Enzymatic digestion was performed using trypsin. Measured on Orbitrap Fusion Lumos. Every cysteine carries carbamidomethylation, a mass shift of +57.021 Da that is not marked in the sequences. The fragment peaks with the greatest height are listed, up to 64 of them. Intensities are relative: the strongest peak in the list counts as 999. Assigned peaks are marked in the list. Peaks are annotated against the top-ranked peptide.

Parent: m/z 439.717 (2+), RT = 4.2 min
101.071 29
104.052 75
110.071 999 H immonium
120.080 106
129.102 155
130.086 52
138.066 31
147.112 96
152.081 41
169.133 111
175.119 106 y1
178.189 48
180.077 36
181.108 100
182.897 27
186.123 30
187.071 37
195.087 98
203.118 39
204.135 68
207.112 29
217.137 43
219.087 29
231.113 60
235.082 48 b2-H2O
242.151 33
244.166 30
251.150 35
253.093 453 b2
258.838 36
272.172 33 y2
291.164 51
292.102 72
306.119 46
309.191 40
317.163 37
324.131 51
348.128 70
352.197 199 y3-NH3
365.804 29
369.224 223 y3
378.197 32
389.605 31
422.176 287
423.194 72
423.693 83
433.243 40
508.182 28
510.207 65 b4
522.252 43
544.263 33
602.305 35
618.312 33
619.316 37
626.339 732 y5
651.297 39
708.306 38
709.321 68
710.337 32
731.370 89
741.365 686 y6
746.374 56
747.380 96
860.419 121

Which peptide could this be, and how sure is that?
HDWAPPR, strong

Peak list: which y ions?
y1, y2, y3, y5 and y6.

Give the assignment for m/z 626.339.
m/z 626.339 is assigned as y5, that is, the last 5 residues (WAPPR), charge 1+.

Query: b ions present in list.
b2 and b4.

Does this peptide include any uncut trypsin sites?
No, none.